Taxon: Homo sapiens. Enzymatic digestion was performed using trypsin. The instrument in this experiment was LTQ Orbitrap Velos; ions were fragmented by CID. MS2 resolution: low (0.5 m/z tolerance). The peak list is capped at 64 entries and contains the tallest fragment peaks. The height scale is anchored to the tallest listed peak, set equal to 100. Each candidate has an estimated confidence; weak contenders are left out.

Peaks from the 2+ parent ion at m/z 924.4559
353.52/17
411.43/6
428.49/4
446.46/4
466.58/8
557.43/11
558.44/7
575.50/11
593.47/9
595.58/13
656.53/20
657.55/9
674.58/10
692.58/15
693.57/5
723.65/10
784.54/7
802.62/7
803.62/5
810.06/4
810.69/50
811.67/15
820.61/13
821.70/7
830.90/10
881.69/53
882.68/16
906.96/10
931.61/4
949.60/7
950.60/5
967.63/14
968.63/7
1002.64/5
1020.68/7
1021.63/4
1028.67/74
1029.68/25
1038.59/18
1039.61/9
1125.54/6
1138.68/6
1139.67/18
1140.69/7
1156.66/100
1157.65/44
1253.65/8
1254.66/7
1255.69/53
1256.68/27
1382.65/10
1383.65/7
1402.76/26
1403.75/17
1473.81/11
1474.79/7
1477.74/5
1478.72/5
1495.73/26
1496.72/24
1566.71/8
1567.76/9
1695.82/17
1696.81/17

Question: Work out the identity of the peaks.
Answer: y3+ at 353.52, b5-H2O+ at 428.49, b5+ at 446.46, y4+ at 466.58, b6-H2O+ at 575.50, b6+ at 593.47, y5+ at 595.58, b7-H2O+ at 674.58, b7+ at 692.58, b7+ iso1 at 693.57, y6+ at 723.65, y7+ at 810.69, y7+ iso1 at 811.67, b8+ at 820.61, b8+ iso1 at 821.70, y15++ at 830.90, y8+ at 881.69, y8+ iso1 at 882.68, b9-H2O+ at 949.60, b9+ at 967.63, b9+ iso1 at 968.63, b10-H2O+ at 1020.68, y9+ at 1028.67, y9+ iso1 at 1029.68, b10+ at 1038.59, b10+ iso1 at 1039.61, b11+ at 1125.54, y10-H2O+ at 1138.68, y10-NH3+ at 1139.67, y10-NH3+ iso1 at 1140.69, y10+ at 1156.66, y10+ iso1 at 1157.65, b12+ at 1253.65, b12+ iso1 at 1254.66, y11+ at 1255.69, y11+ iso1 at 1256.68, b13+ at 1382.65, b13+ iso1 at 1383.65, y12+ at 1402.76, y12+ iso1 at 1403.75, y13+ at 1473.81, y13+ iso1 at 1474.79, b14-H2O+ at 1477.74, b14-NH3+ at 1478.72, b14+ at 1495.73, b14+ iso1 at 1496.72, b15+ at 1566.71, b15+ iso1 at 1567.76, b16+ at 1695.82, b16+ iso1 at 1696.81

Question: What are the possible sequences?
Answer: STGEAFVQFASQEIAEK(+6)
Est. probability: 0.99

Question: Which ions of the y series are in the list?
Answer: y3, y4, y5, y6, y7, y8, y9, y10, y11, y12, y13 and y15.

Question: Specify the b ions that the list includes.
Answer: b5, b6, b7, b8, b9, b10, b11, b12, b13, b14, b15 and b16.